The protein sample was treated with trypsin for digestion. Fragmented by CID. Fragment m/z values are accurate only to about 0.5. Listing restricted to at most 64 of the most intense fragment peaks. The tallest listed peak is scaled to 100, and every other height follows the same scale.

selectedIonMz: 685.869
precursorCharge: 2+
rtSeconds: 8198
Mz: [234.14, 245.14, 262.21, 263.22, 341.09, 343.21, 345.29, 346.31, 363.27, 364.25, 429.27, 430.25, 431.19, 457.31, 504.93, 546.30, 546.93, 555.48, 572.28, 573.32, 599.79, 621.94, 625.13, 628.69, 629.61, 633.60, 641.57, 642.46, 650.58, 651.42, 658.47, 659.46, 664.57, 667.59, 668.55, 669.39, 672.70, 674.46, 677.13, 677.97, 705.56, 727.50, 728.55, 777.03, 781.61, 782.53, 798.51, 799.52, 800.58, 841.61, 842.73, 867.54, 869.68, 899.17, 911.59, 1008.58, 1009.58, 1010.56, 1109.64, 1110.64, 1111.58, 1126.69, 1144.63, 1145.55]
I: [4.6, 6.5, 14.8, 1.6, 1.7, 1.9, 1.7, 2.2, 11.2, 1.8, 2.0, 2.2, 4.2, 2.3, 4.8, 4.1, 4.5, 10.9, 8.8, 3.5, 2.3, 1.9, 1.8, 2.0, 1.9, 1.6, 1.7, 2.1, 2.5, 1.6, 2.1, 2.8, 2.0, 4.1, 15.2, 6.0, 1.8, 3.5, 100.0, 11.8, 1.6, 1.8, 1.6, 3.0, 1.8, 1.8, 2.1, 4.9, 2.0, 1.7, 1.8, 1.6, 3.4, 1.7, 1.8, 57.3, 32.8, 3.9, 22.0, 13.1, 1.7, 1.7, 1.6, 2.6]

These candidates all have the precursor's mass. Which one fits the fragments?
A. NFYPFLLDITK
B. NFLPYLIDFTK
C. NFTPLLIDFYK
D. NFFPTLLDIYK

C, which is NFTPLLIDFYK.

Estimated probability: 0.99
Fragment matches:
* 457.31 = y3 +FYK
* 572.28 = y4 +D
* 798.51 = y6 +LI
* 1008.58 = y8 +PL
* 504.93 = y8^2
* 1109.64 = y9 +T
* 555.48 = y9^2
* 262.21 = b2 +NF
* 363.27 = b3 +T
* 573.32 = b5 +PL
* 799.52 = b7 +LI
* 546.30 = y9-H2O^2
* 245.14 = b2-NH3
* 234.14 = a2
* 658.47 = a6
* 677.13 = precursor-H2O^2
* 364.25 = b3 M+1
* 800.58 = b7 M+1
* 1009.58 = y8 M+1
* 1110.64 = y9 M+1